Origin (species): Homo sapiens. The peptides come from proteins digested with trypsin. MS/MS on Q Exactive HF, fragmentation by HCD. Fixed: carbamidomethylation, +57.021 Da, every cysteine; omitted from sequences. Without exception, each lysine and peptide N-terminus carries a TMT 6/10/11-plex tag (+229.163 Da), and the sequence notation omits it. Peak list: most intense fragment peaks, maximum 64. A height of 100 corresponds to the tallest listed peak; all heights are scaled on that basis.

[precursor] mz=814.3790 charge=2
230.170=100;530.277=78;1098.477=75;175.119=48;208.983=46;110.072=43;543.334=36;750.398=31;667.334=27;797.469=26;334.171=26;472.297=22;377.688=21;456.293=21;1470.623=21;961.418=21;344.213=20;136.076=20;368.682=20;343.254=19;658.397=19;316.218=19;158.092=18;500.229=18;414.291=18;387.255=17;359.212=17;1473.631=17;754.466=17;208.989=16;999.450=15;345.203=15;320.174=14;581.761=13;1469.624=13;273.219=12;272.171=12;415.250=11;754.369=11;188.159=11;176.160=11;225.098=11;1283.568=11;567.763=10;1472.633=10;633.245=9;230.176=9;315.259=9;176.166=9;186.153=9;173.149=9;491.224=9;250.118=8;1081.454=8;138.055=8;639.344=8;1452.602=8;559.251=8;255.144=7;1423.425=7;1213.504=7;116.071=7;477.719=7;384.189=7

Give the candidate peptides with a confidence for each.
NADHSMNYQYR, probability 0.99

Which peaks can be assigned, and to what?
y1 175.119, y7 961.418, y8 1098.477, y9 1213.504, b1 344.213, b2 415.250, b3 530.277, b4 667.334, b5 754.369, b5++ 377.688, b7 999.450, b7++ 500.229, b8++ 581.761, y1-NH3 158.092, y2-H2O 320.174, y8-NH3 1081.454, b5-H2O++ 368.682, b7-H2O++ 491.224, a1 316.218, a2 387.255, a4 639.344, int. HS 225.098, imm(H) 110.072, imm(Y) 136.076, intact tag 230.170

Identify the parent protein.
Interleukin enhancer-binding factor 3 (ILF3, Q12906), residues 884 to 894.

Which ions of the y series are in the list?
y1, y7, y8 and y9.